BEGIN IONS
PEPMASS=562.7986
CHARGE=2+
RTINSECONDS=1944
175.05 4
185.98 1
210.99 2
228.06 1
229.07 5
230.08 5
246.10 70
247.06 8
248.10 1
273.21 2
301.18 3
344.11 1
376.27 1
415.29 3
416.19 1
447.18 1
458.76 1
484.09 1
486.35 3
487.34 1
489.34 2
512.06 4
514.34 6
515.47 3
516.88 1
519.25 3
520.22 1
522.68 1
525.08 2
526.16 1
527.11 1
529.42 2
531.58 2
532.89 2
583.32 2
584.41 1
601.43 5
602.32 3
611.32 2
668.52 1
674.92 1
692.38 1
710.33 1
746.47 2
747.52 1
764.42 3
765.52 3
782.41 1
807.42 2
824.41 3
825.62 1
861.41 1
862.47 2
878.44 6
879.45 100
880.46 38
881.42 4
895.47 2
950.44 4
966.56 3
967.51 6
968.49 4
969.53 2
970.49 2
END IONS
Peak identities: 175.05 -> y(1) +R, 246.10 -> y(2) +A, 611.32 -> y(5) +SYD, 824.41 -> y(7) +NV, 301.18 -> b(1) +[+229.1629]-A, 415.29 -> b(2) +N, 514.34 -> b(3) +V, 601.43 -> b(4) +S, 764.42 -> b(5) +Y, 879.45 -> b(6) +D, 950.44 -> b(7) +A, 229.07 -> y(2)-NH3, 862.47 -> b(6)-NH3, 486.35 -> a(3), 416.19 -> b(2)+i, 515.47 -> b(3)+i, 602.32 -> b(4)+i, 880.46 -> b(6)+i
Rank 1: [+229.1629]-ANVSYDAR, 99%
Theoretical neutral mass: 1123.5825 Da; Explained intensity: 73%; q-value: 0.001; Precursor neutral mass: 1123.583 Da; Residues whose order the peaks leave open: none

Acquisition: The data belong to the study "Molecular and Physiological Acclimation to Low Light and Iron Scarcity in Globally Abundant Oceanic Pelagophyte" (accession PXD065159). Source organism: Pelagomonas calceolata. The sample: strain: CCMP1756; material: cells; medium: Aquil synthetic seawater; mixed conditions: iron replete, deplete and resupply at high and low light, day and night, plus pooled reference; fraction: 3. Digested with trypsin. Mass spectrometer: LTQ Orbitrap Velos. Fragmentation method: CID. Expect fragment mass errors of up to 0.5 m/z.